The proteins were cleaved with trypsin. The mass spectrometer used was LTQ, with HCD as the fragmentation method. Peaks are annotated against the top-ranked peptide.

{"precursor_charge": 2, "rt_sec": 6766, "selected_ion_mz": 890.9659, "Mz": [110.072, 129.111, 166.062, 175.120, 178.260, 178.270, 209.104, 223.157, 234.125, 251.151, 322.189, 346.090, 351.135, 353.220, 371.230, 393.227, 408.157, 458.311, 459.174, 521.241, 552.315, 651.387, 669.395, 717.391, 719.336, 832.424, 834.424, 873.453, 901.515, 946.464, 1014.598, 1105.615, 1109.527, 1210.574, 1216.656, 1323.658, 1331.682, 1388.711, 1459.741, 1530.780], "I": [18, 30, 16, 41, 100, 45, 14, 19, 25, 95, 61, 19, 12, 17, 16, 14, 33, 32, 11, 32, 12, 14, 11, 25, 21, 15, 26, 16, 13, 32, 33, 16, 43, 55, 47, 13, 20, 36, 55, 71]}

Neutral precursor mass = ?
Subtract 1.00728 from the m/z and multiply the result by 2: 1779.917 Da.

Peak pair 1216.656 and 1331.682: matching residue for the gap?
For a gap of 115.026, the match is asparagine (N) with deamidation, with residue mass 115.027.

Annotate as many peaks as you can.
{"y1 +R": 175.120, "y4 +GLI": 458.311, "y7 +GSD": 717.391, "y9 +AI": 901.515, "y10 +L": 1014.598, "y12 +SD": 1216.656, "y13 +N(deam)": 1331.682, "y14 +G": 1388.711, "y15 +A": 1459.741, "y16 +A": 1530.780, "y17^2+ +H": 834.424, "b2 +LH": 251.151, "b3 +A": 322.189, "b4 +A": 393.227, "a2": 223.157, "int. HA": 209.104, "Imm-H": 110.072}

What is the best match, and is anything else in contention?
LHAAGN(deam)SDLAIGSDGLIR, 99%

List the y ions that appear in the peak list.
y1, y4, y7, y9, y10, y12, y13, y14, y15, y16 and y17.

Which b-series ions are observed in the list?
b2, b3 and b4.